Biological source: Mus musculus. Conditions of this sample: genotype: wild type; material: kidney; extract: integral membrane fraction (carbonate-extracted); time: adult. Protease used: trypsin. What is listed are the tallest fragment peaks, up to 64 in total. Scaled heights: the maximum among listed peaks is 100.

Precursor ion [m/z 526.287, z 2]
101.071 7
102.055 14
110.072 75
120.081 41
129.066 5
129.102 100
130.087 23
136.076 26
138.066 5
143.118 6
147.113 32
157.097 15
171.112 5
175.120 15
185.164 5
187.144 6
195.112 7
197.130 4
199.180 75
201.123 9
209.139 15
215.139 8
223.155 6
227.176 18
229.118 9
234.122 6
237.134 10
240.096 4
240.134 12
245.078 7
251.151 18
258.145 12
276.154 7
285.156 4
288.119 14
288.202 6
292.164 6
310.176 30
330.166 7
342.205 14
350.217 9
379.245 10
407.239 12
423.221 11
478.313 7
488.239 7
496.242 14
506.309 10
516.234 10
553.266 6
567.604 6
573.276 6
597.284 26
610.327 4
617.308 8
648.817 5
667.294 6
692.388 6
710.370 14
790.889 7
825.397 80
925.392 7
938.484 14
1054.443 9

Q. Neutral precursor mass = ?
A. 1050.559 Da, from (m/z − 1.00728) × 2.

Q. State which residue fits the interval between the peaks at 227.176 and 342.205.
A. The residue mass of aspartate (D) is 115.027, which matches the gap of 115.029.

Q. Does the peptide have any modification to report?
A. None.

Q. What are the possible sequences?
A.
- LLDITGEYK (almost certain)

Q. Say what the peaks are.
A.
147.113	y1
310.176	y2
496.242	y4
597.284	y5
710.370	y6
825.397	y7
938.484	y8
227.176	b2
342.205	b3
129.102	y1-H2O
130.087	y1-NH3
292.164	y2-H2O
199.180	a2
288.119	int(TGE)
330.166	int(DIT)
102.055	immonium E
136.076	immonium Y

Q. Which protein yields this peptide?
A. Monocarboxylate transporter 2 (Slc16a7, O70451), residues 395 to 403.

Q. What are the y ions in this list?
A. y1, y2, y4, y5, y6, y7 and y8.

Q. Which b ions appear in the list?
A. b2 and b3.

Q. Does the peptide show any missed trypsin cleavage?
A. No site was missed.